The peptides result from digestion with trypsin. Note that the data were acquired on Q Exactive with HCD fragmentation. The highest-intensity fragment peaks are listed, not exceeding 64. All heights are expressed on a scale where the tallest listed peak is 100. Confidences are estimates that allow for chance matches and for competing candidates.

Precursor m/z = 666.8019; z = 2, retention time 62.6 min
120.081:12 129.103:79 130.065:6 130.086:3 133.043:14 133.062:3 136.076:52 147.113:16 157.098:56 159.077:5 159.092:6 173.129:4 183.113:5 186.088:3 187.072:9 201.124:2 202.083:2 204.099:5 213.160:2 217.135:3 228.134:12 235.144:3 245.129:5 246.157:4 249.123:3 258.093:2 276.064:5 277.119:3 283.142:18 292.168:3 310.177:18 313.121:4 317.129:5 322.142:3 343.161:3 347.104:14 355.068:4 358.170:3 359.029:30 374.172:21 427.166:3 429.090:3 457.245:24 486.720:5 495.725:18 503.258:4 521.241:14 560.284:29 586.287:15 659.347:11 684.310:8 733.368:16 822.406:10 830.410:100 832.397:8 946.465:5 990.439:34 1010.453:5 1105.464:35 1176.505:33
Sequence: GVADC(cam)PFEFYK
P(correct): 0.99
Mods: carbamidomethylation on C5; Molecular formula: C62H85N13O18S; Monoisotopic mass: 1331.5856 Da; Error: +2.7 ppm; Measured neutral mass: 1331.589 Da; Stretches of unproven order: G1-V2, P6-F7
Assigned peaks:
830.410  y(6)
129.103  a(2)
157.098  b(2)
136.076  Y immonium
1105.464  y(8)
990.439  y(7)
1176.505  y(9)
457.245  y(3)
374.172  int. PFE
495.725  y(7)²⁺
310.177  y(2)
147.113  y(1)
586.287  y(4)
521.241  int. PFEF
133.043  C(cam) immonium
347.104  int. ADC(cam)
120.081  F immonium
228.134  b(3)
187.072  int. AD
245.129  int. PF
159.077  int. AD-CO
486.720  y(7)-H2O²⁺
276.064  int. DC(cam)
217.135  int. PF-CO
130.086  y(1)-NH3
343.161  b(4)
277.119  int. FE
249.123  int. FE-CO
292.168  y(2)-H2O
258.093  int. C(cam)P